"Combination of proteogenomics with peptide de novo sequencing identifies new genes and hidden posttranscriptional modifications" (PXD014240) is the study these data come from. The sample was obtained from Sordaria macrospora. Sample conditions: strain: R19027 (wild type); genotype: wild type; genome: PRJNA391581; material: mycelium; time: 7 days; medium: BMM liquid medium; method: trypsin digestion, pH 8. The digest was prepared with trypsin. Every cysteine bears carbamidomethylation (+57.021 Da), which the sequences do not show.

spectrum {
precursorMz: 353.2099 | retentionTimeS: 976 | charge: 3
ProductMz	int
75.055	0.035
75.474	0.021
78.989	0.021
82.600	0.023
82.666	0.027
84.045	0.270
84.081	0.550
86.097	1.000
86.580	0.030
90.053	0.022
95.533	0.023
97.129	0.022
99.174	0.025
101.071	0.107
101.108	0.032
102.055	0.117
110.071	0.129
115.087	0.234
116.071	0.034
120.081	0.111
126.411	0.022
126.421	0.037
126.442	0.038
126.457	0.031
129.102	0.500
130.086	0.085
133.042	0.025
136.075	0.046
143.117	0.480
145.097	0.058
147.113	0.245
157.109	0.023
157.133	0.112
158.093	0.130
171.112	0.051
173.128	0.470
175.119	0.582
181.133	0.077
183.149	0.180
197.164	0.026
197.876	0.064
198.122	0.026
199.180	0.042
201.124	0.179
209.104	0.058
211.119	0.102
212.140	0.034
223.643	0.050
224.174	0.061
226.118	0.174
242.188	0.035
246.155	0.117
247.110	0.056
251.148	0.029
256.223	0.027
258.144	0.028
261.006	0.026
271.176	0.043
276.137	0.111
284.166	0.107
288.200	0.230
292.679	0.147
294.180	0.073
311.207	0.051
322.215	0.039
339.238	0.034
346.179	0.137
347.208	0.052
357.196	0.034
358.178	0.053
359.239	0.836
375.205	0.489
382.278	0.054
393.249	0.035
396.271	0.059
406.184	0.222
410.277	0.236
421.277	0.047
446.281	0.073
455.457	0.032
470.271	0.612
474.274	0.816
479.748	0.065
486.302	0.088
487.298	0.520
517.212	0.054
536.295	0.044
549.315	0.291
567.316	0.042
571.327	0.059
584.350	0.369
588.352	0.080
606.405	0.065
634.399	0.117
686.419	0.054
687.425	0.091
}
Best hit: KM[Oxidation]VVPQALR
Confidence: 99%
Modified residues: oxidation on M2; Molecular formula: C46H84N14O12S; Precursor mass error: -3.3 ppm; Intensity explained: 58%; Bonds covered: 7 of 8; Source protein: 60S ribosomal protein L16 (SMACR_03924, A0A8S9A469); Residues: 119-127
Peaks accounted for: imm(Q-NH3) 84.05; imm(K-NH3) 84.08; imm(L/I) 86.10; imm(Q) 101.07; a1 101.11; y1-H2O 157.11; y1-NH3 158.09; y1 175.12; internal PQ-CO 198.12; b2-CH4SO 212.14; internal PQ 226.12; internal M[Oxidation]V 247.11; y2-NH3 271.18; b2 276.14; y5-NH3^2+ 284.17; y2 288.20; y5^2+ 292.68; b3-CH4SO 311.21; internal M[Oxidation]VV 346.18; p-H2O^3+ 347.21; b3-H2O 357.20; b3-NH3 358.18; y3 359.24; b3 375.21; b4-CH4SO 410.28; a4 446.28; y4-NH3 470.27; b4 474.27; y4 487.30; b5 571.33; y5 584.35